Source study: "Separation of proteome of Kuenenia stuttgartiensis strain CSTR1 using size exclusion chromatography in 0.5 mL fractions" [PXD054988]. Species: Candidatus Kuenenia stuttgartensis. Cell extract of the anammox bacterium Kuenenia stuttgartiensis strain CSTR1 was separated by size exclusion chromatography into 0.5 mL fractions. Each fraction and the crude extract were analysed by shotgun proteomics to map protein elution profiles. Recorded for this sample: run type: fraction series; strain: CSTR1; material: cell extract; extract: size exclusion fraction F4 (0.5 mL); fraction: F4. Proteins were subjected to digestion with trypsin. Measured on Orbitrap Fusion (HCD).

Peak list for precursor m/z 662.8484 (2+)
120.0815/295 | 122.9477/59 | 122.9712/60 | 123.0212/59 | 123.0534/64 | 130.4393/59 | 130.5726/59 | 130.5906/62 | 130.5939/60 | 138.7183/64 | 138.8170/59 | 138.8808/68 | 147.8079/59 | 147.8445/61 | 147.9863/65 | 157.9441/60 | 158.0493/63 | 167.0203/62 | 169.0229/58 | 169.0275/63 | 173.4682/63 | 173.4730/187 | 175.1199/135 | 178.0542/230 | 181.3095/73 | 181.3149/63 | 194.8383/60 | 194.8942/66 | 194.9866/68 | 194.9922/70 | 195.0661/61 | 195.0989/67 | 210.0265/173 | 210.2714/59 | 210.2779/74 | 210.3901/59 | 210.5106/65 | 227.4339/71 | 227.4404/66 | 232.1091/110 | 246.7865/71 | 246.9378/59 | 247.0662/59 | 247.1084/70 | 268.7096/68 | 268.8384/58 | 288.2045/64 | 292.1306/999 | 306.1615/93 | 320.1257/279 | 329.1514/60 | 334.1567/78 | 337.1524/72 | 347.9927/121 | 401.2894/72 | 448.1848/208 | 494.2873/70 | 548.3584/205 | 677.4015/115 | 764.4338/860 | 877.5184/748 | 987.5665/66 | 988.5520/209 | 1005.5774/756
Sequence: (cam)-DFQLSEFLIR (leaning)
Precursor neutral mass: 1323.682 Da
Labelled peaks:
175.1199 → y1
288.2045 → y2
401.2894 → y3
548.3584 → y4
677.4015 → y5
764.4338 → y6
877.5184 → y7
1005.5774 → y8
320.1257 → b2
448.1848 → b3
987.5665 → y8-H2O
988.5520 → y8-NH3
494.2873 → y8-H2O^2
292.1306 → a2
120.0815 → imm(F)